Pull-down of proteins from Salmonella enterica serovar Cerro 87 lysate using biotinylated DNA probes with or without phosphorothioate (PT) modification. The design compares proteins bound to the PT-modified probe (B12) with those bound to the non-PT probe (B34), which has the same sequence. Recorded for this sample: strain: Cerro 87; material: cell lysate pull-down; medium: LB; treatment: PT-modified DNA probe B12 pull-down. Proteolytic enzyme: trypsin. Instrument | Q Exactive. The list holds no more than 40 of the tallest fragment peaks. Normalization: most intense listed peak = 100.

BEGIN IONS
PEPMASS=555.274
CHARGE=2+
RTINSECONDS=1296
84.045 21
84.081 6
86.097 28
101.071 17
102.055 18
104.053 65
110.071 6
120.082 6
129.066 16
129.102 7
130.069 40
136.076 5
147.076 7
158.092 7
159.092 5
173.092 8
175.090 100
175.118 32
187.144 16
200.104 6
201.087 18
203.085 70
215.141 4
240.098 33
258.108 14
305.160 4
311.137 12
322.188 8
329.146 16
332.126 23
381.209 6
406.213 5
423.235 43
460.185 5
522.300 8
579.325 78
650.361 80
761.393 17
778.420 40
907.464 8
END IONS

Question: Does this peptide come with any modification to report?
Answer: No reportable modification.

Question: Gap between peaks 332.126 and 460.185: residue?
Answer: The peaks are 128.059 apart, matching glutamine (Q) with residue mass 128.059.

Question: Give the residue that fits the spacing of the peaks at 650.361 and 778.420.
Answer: The peaks are 128.059 apart, matching glutamine (Q) with residue mass 128.059.

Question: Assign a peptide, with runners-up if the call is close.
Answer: {"MAEQAGVTFR": "confident"}

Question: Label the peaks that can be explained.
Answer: 84.045 = imm. E-H2O, 101.071 = imm. Q, 102.055 = imm. E, 104.053 = imm. M, 120.082 = imm. F, 129.066 = internal AG, 158.092 = y1-NH3, 173.092 = internal AE-CO, 175.090 = a2, 175.118 = y1, 200.104 = internal QA, 201.087 = internal AE, 203.085 = b2, 240.098 = internal EQ-H2O, 258.108 = internal EQ, 305.160 = y2-NH3, 311.137 = internal AEQ-H2O, 322.188 = y2, 329.146 = internal AEQ, 332.126 = b3, 406.213 = y3-NH3, 423.235 = y3, 460.185 = b4, 522.300 = y4, 579.325 = y5, 650.361 = y6, 761.393 = y7-NH3, 778.420 = y7, 907.464 = y8

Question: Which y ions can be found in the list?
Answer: y1, y2, y3, y4, y5, y6, y7 and y8.

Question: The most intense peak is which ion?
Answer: Ion: a2. m/z: 175.090. Corresponds to the first 2 residues (MA), charge 1+, minus CO.